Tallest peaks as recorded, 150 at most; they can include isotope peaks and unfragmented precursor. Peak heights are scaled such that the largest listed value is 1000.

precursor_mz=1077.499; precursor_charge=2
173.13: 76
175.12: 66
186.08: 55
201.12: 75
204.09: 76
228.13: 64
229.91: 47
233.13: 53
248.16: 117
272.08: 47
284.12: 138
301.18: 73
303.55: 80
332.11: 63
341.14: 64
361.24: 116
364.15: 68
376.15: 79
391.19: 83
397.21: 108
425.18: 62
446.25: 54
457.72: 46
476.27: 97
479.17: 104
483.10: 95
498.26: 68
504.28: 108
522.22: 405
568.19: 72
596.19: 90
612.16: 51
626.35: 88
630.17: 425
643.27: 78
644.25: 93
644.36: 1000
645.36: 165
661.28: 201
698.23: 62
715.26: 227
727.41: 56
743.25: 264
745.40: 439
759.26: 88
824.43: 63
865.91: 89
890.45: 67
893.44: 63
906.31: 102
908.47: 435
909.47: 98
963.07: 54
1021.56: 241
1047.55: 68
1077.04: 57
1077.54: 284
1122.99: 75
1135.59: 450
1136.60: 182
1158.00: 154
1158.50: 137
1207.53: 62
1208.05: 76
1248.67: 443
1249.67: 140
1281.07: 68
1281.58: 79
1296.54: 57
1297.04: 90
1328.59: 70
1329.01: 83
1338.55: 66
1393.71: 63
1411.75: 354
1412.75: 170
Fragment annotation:
y6: 644.36
y10: 1135.59
y11: 1248.67
y7: 745.40
y8: 908.47
b5: 630.17
y12: 1411.75
b6: 743.25
y9: 1021.56
a6: 715.26
y10 M+1: 1136.60
y12 M+1: 1412.75
y6 M+1: 645.36
y11 M+1: 1249.67
internal PAD: 284.12
y2: 248.16
y3: 361.24
internal PADL: 397.21
internal LYLN: 504.28
b4: 479.17
b7: 906.31
y8 M+1: 909.47
y4: 476.27
y6-H2O: 626.35
internal YLN: 391.19
b3: 364.15
internal PADLT: 498.26
y8-H2O: 890.45
internal LN: 228.13
y12-H2O: 1393.71
internal SED: 332.11
y7-H2O: 727.41
b5-H2O: 612.16
Top candidate: FSEDC[+47.9847]LYLNIYTPADLTK [90%]
Elemental formula: C96H144N20O34S
Share of listed intensity explained: 63%
Bonds covered: 13 of 17
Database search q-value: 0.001

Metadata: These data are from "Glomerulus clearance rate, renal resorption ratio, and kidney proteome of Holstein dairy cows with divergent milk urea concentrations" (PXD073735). Sample: Bos taurus. Sample conditions: strain: German Holstein; material: kidney cortex and medulla; medium: total mixed ration, 15% crude protein. Protease: trypsin. MS/MS acquired on Q Exactive HF.